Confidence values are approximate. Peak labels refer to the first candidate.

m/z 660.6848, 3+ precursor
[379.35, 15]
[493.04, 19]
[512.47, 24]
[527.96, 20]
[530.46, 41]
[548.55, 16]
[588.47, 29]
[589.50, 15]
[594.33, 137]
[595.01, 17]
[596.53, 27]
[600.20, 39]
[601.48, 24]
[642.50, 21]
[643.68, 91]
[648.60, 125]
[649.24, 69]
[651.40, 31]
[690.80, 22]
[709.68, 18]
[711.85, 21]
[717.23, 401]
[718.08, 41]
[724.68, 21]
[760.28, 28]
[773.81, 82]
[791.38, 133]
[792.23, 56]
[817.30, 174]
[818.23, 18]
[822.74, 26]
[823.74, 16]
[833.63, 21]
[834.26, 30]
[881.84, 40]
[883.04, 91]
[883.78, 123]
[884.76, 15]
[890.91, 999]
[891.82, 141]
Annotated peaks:
* 601.48 = y5
* 643.68 = y11^2
* 717.23 = y12^2
* 773.81 = y13^2
* 817.30 = y14^2
* 890.91 = y15^2
* 594.33 = y15^3
Suggested sequence: TVFSIFSDVVQRPTMPR (near certain)
Modified residues: none | Chemical formula: C89H142N24O25S | Intensity explained: 58% | Bond coverage: 6 of 16 | From protein: Uncharacterized protein (SELMODRAFT_425857, D8SUI6) | Location: 110-126 | Organism: Selaginella moellendorffii | Precursor neutral mass: 1979.033 Da

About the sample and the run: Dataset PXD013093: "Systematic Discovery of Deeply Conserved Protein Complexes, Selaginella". Species sampled: Selaginella moellendorffii. The sample: run type: fraction series; material: green tissue; extract: native protein extract, size exclusion chromatography; fraction: SEC fraction 26. Peptides were produced with trypsin as the protease. The instrument was Orbitrap Fusion Lumos. The fragment scans are low resolution (about ±0.5 m/z).